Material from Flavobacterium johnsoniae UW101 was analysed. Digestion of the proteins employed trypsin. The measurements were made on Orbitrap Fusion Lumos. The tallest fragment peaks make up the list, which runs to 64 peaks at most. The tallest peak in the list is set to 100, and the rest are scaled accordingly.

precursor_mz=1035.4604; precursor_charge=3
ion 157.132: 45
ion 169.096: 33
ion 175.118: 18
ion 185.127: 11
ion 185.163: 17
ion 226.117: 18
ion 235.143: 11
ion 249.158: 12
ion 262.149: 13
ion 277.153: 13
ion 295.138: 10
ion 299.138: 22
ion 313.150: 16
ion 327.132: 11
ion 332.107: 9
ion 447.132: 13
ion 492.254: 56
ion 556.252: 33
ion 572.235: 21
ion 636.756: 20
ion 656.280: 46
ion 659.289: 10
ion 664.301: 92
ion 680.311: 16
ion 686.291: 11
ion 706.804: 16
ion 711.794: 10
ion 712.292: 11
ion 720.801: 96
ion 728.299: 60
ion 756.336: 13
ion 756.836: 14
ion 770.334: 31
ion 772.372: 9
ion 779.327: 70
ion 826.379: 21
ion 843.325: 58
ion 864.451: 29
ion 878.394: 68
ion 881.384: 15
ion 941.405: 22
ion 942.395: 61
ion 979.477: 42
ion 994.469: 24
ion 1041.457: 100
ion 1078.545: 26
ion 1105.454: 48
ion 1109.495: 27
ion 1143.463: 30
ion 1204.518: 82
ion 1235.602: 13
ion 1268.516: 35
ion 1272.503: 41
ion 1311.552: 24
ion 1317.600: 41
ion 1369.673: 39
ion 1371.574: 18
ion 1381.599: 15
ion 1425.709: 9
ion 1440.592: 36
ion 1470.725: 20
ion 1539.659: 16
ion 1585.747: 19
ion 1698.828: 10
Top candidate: AIPAPYNHSNIDSDEVLYYVDGDFM[+15.9949]SR (prob. 0.90)
Molecular formula: C137H198N34O47S; Calculated mass: 3103.3869 Da; Intensity explained: 50%; Cleavages seen: 10 of 26; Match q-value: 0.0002; From protein: Homogentisate 1,2-dioxygenase (Fjoh_0728, A5FM05); Position in protein: 293-319; Organism: Flavobacterium johnsoniae; Measured neutral mass: 3103.359 Da
Peak assignments:
ion 157.132: 45 <a2+>
ion 169.096: 33 <?>
ion 175.118: 18 <y1+>
ion 185.127: 11 <b2+>
ion 185.163: 17 <?>
ion 226.117: 18 <?>
ion 235.143: 11 <?>
ion 249.158: 12 <?>
ion 262.149: 13 <y2+>
ion 277.153: 13 <?>
ion 295.138: 10 <?>
ion 299.138: 22 <?>
ion 313.150: 16 <?>
ion 327.132: 11 <?>
ion 332.107: 9 <int(SDE)>
ion 447.132: 13 <int(DSDE)>
ion 492.254: 56 <y4-CH4SO+>
ion 556.252: 33 <y4+>
ion 572.235: 21 <?>
ion 636.756: 20 <?>
ion 656.280: 46 <?>
ion 659.289: 10 <?>
ion 664.301: 92 <y6-CH4SO+>
ion 680.311: 16 <int(PAPYNH)>
ion 686.291: 11 <?>
ion 706.804: 16 <?>
ion 711.794: 10 <?>
ion 712.292: 11 <?>
ion 720.801: 96 <?>
ion 728.299: 60 <y6+>
ion 756.336: 13 <?>
ion 756.836: 14 <?>
ion 770.334: 31 <?>
ion 772.372: 9 <?>
ion 779.327: 70 <y7-CH4SO+>
ion 826.379: 21 <?>
ion 843.325: 58 <y7+>
ion 864.451: 29 <?>
ion 878.394: 68 <y8-CH4SO+>
ion 881.384: 15 <?>
ion 941.405: 22 <?>
ion 942.395: 61 <y8+>
ion 979.477: 42 <?>
ion 994.469: 24 <?>
ion 1041.457: 100 <y9-CH4SO+>
ion 1078.545: 26 <?>
ion 1105.454: 48 <y9+>
ion 1109.495: 27 <?>
ion 1143.463: 30 <?>
ion 1204.518: 82 <y10-CH4SO+>
ion 1235.602: 13 <?>
ion 1268.516: 35 <y10+>
ion 1272.503: 41 <?>
ion 1311.552: 24 <?>
ion 1317.600: 41 <y11-CH4SO+>
ion 1369.673: 39 <?>
ion 1371.574: 18 <?>
ion 1381.599: 15 <y11+>
ion 1425.709: 9 <?>
ion 1440.592: 36 <?>
ion 1470.725: 20 <?>
ion 1539.659: 16 <?>
ion 1585.747: 19 <?>
ion 1698.828: 10 <?>